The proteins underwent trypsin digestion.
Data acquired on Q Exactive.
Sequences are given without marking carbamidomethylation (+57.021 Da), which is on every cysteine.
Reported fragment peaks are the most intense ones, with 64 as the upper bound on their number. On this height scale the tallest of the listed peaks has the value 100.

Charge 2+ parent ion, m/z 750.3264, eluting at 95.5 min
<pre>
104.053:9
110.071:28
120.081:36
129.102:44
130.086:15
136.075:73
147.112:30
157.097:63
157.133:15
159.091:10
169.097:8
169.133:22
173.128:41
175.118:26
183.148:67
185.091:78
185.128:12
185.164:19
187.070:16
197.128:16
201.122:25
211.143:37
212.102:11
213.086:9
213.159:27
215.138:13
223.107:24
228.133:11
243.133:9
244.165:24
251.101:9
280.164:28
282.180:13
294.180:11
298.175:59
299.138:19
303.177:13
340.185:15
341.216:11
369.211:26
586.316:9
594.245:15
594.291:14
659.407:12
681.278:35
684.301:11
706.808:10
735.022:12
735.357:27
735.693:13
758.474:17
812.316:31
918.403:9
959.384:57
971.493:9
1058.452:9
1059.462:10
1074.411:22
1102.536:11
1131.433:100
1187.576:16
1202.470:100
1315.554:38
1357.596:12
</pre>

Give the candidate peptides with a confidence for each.
SPLAGDFMSMQCR [confident, 99%]

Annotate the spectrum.
y9 1131.433 | y10 1202.470 | b2 185.091 | internal PL-CO 183.148 | a2 157.097 | b3 298.175 | y7 959.384 | y11 1315.554 | internal PL 211.143 | imm F 120.081 | y5 681.278 | y6 812.316 | b3-H2O 280.164 | y1 175.118 | b4 369.211 | y8 1074.411 | y4 594.245 | internal LA-CO 157.133 | internal PLA 282.180 | internal LA 185.128 | a4 341.216 | y12(2+) 706.808 | imm M 104.053

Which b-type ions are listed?
b2, b3 and b4.